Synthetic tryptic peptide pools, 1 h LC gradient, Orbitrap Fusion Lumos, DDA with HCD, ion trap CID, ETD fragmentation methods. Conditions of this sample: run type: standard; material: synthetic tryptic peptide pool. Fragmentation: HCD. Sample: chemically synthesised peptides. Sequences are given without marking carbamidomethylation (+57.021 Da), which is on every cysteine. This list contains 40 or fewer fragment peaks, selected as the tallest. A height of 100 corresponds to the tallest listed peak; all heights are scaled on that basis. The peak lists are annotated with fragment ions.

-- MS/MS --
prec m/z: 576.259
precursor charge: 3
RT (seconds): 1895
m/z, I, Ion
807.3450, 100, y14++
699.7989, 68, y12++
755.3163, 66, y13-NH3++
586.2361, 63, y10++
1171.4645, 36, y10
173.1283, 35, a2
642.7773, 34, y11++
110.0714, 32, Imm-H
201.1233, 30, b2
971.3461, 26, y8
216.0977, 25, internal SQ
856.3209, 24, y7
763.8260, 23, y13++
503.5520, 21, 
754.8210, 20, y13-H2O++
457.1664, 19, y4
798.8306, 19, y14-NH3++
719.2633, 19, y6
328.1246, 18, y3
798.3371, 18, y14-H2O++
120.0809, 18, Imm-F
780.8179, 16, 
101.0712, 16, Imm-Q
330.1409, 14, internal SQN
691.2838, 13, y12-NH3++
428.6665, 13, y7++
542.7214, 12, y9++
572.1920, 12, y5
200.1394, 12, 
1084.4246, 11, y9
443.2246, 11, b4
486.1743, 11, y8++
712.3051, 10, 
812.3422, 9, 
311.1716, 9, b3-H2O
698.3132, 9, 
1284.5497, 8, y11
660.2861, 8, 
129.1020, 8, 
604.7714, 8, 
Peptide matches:
1. LSQNLSLDHFDEHGD [near certain]
PTMs: none
Chemical formula: C73H107N21O28
Calculated monoisotopic mass: 1725.7594 Da
Bond coverage: 12 of 14
Measured neutral mass: 1725.755 Da
Stretches of unproven order: H13-D15